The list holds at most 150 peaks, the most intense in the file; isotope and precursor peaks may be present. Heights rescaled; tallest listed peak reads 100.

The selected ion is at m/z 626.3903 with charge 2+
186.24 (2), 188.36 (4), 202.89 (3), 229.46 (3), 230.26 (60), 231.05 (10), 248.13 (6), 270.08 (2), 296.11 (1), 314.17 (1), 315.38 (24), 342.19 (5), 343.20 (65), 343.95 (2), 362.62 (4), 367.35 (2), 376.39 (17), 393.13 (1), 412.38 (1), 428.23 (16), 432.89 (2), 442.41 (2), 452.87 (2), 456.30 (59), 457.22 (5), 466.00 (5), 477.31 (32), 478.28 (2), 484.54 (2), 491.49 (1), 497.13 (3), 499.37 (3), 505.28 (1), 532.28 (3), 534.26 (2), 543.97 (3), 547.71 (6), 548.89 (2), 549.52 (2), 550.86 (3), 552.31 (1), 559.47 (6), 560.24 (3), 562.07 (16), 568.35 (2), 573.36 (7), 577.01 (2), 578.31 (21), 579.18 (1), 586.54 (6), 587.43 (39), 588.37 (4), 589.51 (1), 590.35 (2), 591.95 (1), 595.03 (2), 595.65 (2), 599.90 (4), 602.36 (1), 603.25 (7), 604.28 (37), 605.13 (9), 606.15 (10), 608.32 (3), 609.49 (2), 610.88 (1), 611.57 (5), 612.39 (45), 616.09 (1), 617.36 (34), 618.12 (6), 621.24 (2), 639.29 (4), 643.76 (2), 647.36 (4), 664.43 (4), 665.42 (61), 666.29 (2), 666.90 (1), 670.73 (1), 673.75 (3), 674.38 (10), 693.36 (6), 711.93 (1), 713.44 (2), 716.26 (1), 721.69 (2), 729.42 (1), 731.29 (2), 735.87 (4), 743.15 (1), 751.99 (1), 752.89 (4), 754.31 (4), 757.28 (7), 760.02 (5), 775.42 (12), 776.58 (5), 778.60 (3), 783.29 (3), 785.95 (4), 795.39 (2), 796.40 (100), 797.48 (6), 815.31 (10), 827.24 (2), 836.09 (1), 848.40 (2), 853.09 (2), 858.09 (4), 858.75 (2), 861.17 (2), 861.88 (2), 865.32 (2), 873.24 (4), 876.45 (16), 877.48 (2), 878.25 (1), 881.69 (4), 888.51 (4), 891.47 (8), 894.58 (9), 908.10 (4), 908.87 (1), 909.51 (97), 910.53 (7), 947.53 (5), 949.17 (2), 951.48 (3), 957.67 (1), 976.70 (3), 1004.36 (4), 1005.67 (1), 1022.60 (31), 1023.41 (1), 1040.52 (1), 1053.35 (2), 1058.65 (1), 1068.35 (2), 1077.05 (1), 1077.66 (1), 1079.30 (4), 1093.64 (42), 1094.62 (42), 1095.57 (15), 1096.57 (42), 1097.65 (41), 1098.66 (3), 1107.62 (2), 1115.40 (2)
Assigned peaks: y1 = 376.39, y2 = 477.31, y3 = 578.31, y4 = 665.42, y5 = 796.40, y6 = 909.51, b1 = 343.20, b2 = 456.30, b3 = 587.43, b4 = 674.38, b5 = 775.42, b6 = 876.45, y4-H2O = 647.36, y6-H2O = 891.47, a1 = 315.38, a2 = 428.23, prec-H2O 2+ = 617.36, b2 M+1 = 457.22, y2 M+1 = 478.28, y3 M+1 = 579.18, b3 M+1 = 588.37, y4 M+1 = 666.29, b5 M+1 = 776.58, y5 M+1 = 797.48, b6 M+1 = 877.48, y6 M+1 = 910.53
Likeliest peptide: [TMT6plex]-LLMSTTK[TMT6plex] - almost certain
Share of listed intensity explained: 48% | Cleavages seen: 6 of 6 | Source protein: Exosome complex component RRP46 (Exosc5, Q9CRA8) | Observed mass: 1250.766 Da | Residues the ladder does not order: none

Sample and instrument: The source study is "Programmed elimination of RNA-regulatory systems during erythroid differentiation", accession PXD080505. Organisms in this study: Homo sapiens and Mus musculus. Recorded for this sample: material: sorted blood reticulocytes; method: TMT multiplexed, SPS-MS3 with FAIMS; fraction: BPRP fraction 10. The peptides come from proteins digested with trypsin. Fragment ions were generated by CID. Fragment masses are of low resolution, good to about 0.5 m/z.